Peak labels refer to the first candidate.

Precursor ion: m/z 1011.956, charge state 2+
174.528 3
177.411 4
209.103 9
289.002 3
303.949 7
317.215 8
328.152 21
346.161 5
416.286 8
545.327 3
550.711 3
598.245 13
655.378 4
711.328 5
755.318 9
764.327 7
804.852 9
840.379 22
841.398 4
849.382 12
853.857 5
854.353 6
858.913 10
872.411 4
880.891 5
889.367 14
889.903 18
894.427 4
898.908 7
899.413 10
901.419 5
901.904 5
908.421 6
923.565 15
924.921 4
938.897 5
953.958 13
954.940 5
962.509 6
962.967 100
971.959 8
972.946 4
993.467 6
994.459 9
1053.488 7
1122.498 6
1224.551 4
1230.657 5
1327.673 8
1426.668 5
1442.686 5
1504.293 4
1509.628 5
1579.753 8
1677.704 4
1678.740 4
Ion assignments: 209.103 -> b2 | 317.215 -> y3 | 328.152 -> b3-18 | 346.161 -> b3 | 416.286 -> y4 | 545.327 -> y5 | 598.245 -> b5 | 711.328 -> b6 | 755.318 -> b13-98(2+) | 804.852 -> b14-98(2+) | 840.379 -> b15-98(2+) | 853.857 -> b14(2+) | 854.353 -> b14(2+) isotope | 858.913 -> y15-98(2+) | 889.367 -> b15(2+) | 889.903 -> b16-98(2+) | 894.427 -> y16-98(2+) | 898.908 -> y15-18(2+) | 899.413 -> y15-18(2+) isotope | 938.897 -> b16(2+) | 962.967 -> precursor-98(2+) | 1053.488 -> b9 | 1122.498 -> b10-98 | 1327.673 -> y12-98 | 1442.686 -> y13-98 | 1509.628 -> b13-98 | 1579.753 -> y14-98
Possible identities:
  HAHHDLGRES[Phospho]EEEVAVK [95%]
PTMs: phosphorylation on S10; Formula: C81H128N27O32P; Backbone bonds with an ion: 10 of 16; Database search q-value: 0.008; Precursor neutral mass: 2021.897 Da; Residues whose order the peaks leave open: H1-A2, H4-D5, G7-E9, S10-E12

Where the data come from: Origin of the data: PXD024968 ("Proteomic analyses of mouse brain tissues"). Source species: Mus musculus. The protease used was trypsin. Precursors were fragmented using HCD; instrument: Q Exactive HF.